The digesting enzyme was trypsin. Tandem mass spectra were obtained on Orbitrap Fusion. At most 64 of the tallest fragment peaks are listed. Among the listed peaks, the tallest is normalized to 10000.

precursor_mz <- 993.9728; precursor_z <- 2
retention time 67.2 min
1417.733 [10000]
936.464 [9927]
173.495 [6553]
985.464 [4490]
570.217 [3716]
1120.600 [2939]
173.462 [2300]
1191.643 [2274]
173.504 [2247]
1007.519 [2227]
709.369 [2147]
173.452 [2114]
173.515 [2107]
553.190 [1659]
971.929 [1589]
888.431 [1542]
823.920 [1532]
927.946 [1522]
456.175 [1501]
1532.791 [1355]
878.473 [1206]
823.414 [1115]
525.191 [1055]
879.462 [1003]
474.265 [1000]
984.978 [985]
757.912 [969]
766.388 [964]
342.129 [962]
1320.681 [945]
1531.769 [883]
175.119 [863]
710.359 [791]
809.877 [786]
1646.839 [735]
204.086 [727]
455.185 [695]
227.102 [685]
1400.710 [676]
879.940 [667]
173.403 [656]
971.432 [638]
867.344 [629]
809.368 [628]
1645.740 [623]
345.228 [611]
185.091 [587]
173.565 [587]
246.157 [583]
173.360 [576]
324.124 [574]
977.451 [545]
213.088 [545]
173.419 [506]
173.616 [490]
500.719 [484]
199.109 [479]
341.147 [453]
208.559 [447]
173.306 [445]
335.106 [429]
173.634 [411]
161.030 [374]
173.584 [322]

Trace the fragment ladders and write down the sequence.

The precursor ion at m/z 993.9728 carries charge 2+, so its neutral mass is 1985.931 Da.

y-ion series, C-terminus onward, starting at 19.018 (water plus a proton):
y1 175.119: +156.101 = R
y2 246.157: +71.038 = A
y3 345.228: +99.071 = V
y4 474.265: +129.037 = E
y? 878.473: +404.208 = a gap, left open
y? 1007.519: +129.046 = E
y? 1120.600: +113.081 = L/I
y? 1191.643: +71.043 = A
y? 1320.681: +129.038 = E
y? 1417.733: +97.052 = P
y? 1531.769: +114.036 = N
Last y ion to whole peptide (MH+): 455.17 = a gap, left open

Take a proton (1.007) as the start and read the b series from the N-terminus:
b2 213.088: +212.081 = possibly D + P (order not shown)
b3 342.129: +129.041 = E
b4 456.175: +114.046 = N
b5 570.217: +114.042 = N
b? 867.344: +297.127 = a gap, left open

From these steps alone: <212.081>ENNPEALE<404.208>EVAR. Leu and Ile weigh the same, so both are written L.

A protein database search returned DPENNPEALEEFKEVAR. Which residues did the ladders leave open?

212.081 Da is DP, whose residues add up to 212.080.
404.208 Da is EFK, whose residues add up to 404.206.
The whole peptide comes to 1985.933 Da, against 1985.931 measured.

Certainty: 0.99
Ion assignments:
ion	m/z
y12	1417.733
y16²⁺	936.464
precursor-NH3²⁺	985.464
b5	570.217
y9	1120.600
y10	1191.643
y8	1007.519
y12²⁺	709.369
b5-NH3	553.190
y14²⁺ 13C	823.920
y16-NH3²⁺	927.946
b4	456.175
y7	878.473
y14²⁺	823.414
y4	474.265
precursor-H2O²⁺	984.978
y13²⁺	766.388
b3	342.129
y11	1320.681
y13	1531.769
y1	175.119
int(PENN)	455.185
int(PE)	227.102
y12-NH3	1400.710
b8	867.344
y3	345.228
a2	185.091
y2	246.157
b3-H2O	324.124
b2	213.088
int(PE-CO)	199.109
int(PEN)	341.147